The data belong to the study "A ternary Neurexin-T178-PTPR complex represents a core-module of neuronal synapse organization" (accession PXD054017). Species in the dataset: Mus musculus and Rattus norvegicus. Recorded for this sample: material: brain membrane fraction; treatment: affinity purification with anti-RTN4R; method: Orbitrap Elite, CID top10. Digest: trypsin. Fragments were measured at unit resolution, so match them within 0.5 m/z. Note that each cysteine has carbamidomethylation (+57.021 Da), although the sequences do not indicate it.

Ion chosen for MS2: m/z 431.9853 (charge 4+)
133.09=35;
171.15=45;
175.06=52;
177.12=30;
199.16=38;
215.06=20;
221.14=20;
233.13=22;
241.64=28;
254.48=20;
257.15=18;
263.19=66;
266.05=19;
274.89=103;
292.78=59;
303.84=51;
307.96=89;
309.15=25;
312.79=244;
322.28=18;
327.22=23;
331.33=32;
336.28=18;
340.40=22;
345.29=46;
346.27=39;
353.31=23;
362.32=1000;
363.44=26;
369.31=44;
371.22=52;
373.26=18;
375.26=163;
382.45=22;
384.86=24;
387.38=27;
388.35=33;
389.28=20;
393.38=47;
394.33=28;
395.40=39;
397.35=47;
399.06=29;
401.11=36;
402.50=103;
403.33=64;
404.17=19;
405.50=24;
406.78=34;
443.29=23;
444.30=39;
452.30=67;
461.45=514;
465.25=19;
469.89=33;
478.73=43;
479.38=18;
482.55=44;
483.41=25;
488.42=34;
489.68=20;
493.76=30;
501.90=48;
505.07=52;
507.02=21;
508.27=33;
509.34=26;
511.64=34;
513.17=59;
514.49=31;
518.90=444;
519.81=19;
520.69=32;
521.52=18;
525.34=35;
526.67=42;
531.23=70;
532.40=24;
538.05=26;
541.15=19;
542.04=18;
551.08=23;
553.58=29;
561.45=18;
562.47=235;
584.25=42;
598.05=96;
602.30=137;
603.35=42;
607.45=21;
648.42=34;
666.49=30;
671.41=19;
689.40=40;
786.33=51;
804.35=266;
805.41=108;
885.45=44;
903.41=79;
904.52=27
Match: FPQASASDVVVVHGRR 99%
Modifications: none
Elemental formula: C75H121N25O22
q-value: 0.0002
Neutral mass: 1723.912 Da
Residues the ladder does not order: F1-A4, H13-R15
Fragment assignments:
mz,ion
175.06,y1
307.96,y8(3+)
312.79,y5(2+)
362.32,y6(2+)
375.26,y10(3+)
402.50,b8(2+)
444.30,b4
461.45,y8(2+)
518.90,y9(2+)
525.34,y4
531.23,b5
532.40,b5 M+1
562.47,y10(2+)
584.25,b6-H2O
598.05,y11(2+)
602.30,b6
603.35,b6 M+1
804.35,b8
805.41,b8 M+1
903.41,b9